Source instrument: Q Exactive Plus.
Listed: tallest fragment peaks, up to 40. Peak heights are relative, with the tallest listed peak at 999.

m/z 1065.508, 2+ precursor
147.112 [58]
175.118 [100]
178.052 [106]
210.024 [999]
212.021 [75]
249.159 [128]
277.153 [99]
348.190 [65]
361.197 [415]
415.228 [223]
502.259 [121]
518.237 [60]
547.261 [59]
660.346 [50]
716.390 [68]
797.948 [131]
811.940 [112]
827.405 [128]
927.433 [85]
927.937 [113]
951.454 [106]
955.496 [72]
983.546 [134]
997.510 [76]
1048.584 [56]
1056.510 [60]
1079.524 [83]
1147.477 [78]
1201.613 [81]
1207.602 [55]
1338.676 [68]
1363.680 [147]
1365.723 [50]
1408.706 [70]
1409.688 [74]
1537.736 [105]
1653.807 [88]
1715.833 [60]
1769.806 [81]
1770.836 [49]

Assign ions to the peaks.
175.118 -> y1; 361.197 -> y2; 547.261 -> y4; 660.346 -> y5; 951.454 -> y7; 1079.524 -> y8; 1207.602 -> y9; 1408.706 -> y11; 1537.736 -> y12; 927.433 -> y15^2; 277.153 -> b2; 1769.806 -> b15; 249.159 -> a2; 1056.510 -> p-18^2; 927.937 -> y15^2 isotope; 1409.688 -> y11 isotope; 1770.836 -> b15 isotope

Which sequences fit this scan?
LYC[+57.0215]GVESNKQYQLADWR
Certainty: very strong, 99%

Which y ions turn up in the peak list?
y1, y2, y4, y5, y7, y8, y9, y11, y12 and y15.

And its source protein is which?
Exosome complex component 10 (Exosc10, P56960), residues 409 to 425.

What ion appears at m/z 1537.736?
The ion y12 accounts for m/z 1537.736: the last 12 residues (ESNKQYQLADWR), charge 1+.